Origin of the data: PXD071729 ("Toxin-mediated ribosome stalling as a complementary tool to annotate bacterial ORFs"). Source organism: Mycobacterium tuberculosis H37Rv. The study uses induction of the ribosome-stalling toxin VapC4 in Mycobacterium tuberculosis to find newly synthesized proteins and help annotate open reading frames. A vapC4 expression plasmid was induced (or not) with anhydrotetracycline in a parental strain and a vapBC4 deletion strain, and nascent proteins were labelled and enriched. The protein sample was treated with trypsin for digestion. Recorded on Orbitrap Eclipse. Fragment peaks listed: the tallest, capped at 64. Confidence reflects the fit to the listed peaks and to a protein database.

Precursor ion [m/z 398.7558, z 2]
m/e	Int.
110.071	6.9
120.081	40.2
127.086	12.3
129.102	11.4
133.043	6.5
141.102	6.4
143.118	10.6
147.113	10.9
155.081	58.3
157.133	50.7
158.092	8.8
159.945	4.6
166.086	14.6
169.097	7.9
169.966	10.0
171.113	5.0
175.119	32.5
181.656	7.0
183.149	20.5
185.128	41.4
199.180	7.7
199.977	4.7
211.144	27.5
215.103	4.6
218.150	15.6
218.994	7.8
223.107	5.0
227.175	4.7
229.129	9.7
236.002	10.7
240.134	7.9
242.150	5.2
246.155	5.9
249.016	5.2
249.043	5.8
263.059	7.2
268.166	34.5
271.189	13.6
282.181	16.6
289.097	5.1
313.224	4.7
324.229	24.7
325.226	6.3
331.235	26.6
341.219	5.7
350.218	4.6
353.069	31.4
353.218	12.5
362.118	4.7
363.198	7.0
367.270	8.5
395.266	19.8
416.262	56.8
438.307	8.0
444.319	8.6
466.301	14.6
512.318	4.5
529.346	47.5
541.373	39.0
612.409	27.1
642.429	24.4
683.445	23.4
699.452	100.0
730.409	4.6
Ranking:
- PGLIGIAR (0.99)
Modified residues: none | Elemental formula: C36H65N11O9 | Calculated monoisotopic mass: 795.4967 Da | Error: +0.5 ppm | Bonds covered: 6 of 7 | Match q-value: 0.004 | From protein: SteA-like C-terminal domain-containing protein (Rv1697, O33198) | Neutral mass: 795.497 Da
Identified fragments:
699.452 y7
155.081 b2
416.262 y4
529.346 y5
268.166 b3
175.119 y1
642.429 y6
127.086 a2
229.129 y2-NH3
158.092 y1-NH3
246.155 y2
341.219 GLIG internal
242.150 GIA internal
512.318 y5-NH3